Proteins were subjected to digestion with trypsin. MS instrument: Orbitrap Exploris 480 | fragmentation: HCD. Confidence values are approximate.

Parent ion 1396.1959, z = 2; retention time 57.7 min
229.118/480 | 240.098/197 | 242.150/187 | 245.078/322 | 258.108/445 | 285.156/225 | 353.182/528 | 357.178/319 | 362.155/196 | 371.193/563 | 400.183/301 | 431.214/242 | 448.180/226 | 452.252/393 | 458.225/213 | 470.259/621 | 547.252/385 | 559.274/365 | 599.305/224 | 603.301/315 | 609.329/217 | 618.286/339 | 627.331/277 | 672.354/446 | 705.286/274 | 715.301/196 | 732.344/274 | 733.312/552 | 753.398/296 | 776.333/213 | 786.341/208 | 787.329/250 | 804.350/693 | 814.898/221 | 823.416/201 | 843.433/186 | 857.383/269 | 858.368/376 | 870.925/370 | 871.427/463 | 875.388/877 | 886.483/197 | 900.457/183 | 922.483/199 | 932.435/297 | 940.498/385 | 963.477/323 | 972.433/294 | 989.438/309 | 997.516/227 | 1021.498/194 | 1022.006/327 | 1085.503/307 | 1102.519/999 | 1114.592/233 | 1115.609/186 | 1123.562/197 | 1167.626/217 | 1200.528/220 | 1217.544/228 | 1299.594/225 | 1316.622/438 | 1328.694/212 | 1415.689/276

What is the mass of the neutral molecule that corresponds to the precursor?
Taking the proton mass 1.00728 off the m/z and then multiplying by 2 gives 2790.377 Da.

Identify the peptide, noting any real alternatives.
AVNDFADAANIDVVETITTVEQIVED
Probability correct: 0.90

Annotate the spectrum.
y3 (362.155), y5 (603.301), y6 (732.344), b3 (285.156), b4 (400.183), b5 (547.252), b6 (618.286), b7 (733.312), b8 (804.350), b9 (875.388), b10 (989.438), b11 (1102.519), b12 (1217.544), b13 (1316.622), b14 (1415.689), y2-H2O (245.078), b7-H2O (715.301), b8-H2O (786.341), b8-NH3 (787.329), b9-H2O (857.383), b9-NH3 (858.368), b11-NH3 (1085.503), b12-NH3 (1200.528), b13-NH3 (1299.594), internal-ID (229.118), internal-EQ-H2O (240.098), internal-QI (242.150), internal-EQ (258.108), internal-EQI-H2O (353.182), internal-VEQ (357.178), internal-EQI (371.193), internal-TTVE (431.214), internal-NDFA (448.180), internal-TVEQ (458.225), internal-VEQI (470.259)

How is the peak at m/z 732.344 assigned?
The peak at m/z 732.344 comes from y6, that is, the last 6 residues (EQIVED), charge 1+.

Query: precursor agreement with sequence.
From the calculated m/z, 1396.1796, an error of +11.7 ppm follows.

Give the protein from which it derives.
Uncharacterized protein (Amuc_1213, B2URF3), residues 122 to 147.